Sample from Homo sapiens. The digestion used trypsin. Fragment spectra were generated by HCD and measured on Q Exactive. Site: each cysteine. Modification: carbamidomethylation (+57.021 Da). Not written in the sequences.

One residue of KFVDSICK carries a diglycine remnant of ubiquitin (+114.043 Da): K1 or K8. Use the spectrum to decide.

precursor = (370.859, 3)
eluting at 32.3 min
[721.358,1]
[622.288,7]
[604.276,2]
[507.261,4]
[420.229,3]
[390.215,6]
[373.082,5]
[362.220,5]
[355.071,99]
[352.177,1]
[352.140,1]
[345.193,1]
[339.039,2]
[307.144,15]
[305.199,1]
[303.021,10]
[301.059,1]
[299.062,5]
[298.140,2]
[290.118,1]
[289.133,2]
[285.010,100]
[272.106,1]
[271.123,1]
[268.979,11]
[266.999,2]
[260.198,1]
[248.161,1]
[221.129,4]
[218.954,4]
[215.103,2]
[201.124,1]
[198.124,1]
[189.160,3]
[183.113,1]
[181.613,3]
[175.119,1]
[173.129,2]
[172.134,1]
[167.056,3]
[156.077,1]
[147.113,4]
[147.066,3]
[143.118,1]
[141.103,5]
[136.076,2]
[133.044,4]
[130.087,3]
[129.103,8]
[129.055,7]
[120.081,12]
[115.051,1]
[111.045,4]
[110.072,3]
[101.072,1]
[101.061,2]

The peptide is K[+114.0429]FVDSICK; the site is K1. The ions y(2) at 307.144, b(2) at 390.215 and y(5) at 622.288 fit K1 and not K8.

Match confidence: 99%
Fragment ions: 147.11 -> y(1), 307.14 -> y(2), 420.23 -> y(3), 507.26 -> y(4), 622.29 -> y(5), 721.36 -> y(6), 390.22 -> b(2), 129.10 -> y(1)-H2O, 130.09 -> y(1)-NH3, 289.13 -> y(2)-H2O, 290.12 -> y(2)-NH3, 604.28 -> y(5)-H2O, 352.18 -> y(6)-H2O^2, 362.22 -> a(2), 120.08 -> imm(F), 133.04 -> imm(C(cam))